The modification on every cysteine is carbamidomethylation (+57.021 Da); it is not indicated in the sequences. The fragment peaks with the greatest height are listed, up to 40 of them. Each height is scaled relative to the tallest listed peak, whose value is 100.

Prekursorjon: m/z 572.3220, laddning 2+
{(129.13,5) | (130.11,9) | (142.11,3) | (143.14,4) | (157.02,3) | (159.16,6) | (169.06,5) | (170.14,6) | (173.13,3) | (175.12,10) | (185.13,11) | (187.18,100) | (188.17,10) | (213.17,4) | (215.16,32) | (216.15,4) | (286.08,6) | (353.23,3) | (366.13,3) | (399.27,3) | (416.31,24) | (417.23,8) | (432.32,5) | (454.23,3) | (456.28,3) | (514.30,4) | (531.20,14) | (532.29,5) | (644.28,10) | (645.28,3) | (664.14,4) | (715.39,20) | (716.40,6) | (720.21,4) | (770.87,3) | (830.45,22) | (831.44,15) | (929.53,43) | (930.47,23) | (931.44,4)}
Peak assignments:
  157.02 y1-H2O
  175.12 y1
  187.18 a2
  215.16 b2
  399.27 y4-NH3
  416.31 y4
  417.23 y4 iso1
  456.28 y9-H2O 2+
  514.30 y5-NH3
  531.20 y5
  532.29 y5 iso1
  644.28 y6
  645.28 y6 iso1
  715.39 y7
  716.40 y7 iso1
  830.45 y8
  929.53 y9
  930.47 y9 iso1
Sequences that fit:
1. TIVDALDGLAR [high, 99%]
Monoisotopic mass: 1142.6295 Da | Error: -0.1 ppm | Intensity explained: 73% | From protein: Phosphoglucomutase/phosphomannomutase (MSMEG_1695, A0QT33) | Position in protein: 415-425 | Species: Mycolicibacterium smegmatis | Measured neutral mass: 1142.629 Da | Order not shown by the fragments: T1-I2, G8-A10

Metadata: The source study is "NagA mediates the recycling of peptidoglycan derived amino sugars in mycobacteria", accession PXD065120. The sample derives from Mycolicibacterium smegmatis. Conditions of this sample: material: whole cells; medium: Middlebrook 7H9; time: mid-exponential phase (OD600 0.8); genotype: nagA deletion mutant. Cleavage enzyme: trypsin. Instrument for these spectra: Orbitrap Fusion. The fragment scans are low resolution (about ±0.5 m/z).